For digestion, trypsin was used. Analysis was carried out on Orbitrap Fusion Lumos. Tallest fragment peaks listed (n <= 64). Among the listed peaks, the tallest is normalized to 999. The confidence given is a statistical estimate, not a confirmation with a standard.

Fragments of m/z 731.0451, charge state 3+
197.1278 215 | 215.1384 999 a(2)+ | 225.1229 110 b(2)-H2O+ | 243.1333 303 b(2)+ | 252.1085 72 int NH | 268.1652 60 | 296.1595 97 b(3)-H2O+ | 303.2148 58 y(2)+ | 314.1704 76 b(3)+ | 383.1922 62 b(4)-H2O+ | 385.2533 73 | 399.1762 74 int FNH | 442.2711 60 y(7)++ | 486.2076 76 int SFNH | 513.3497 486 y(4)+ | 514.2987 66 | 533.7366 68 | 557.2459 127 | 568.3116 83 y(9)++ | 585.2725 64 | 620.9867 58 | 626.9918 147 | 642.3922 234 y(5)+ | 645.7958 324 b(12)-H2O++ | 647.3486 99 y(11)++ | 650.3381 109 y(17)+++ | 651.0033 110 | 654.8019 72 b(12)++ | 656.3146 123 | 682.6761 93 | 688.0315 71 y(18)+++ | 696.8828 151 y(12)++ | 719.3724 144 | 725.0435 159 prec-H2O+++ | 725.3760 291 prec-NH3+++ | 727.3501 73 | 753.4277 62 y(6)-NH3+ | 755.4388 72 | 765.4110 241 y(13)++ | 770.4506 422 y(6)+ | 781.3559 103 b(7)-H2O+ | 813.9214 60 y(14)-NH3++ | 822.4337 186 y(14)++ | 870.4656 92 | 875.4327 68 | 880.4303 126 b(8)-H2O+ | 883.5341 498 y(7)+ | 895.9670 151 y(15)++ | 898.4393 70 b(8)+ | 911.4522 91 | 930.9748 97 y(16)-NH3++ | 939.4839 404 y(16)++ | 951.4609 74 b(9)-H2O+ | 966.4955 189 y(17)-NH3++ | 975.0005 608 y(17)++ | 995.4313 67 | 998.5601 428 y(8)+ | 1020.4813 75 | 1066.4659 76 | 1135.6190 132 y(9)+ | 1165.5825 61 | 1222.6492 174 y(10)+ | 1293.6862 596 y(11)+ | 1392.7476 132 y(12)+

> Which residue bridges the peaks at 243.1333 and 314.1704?
Gap 71.0371: alanine (A), residue mass 71.0371.

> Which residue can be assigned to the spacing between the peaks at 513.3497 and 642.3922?
The residue matching the gap of 129.0425 is glutamate (E), residue mass 129.0426.

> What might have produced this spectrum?
ELASFNHVASHDLQEPLRK
Certainty: 99%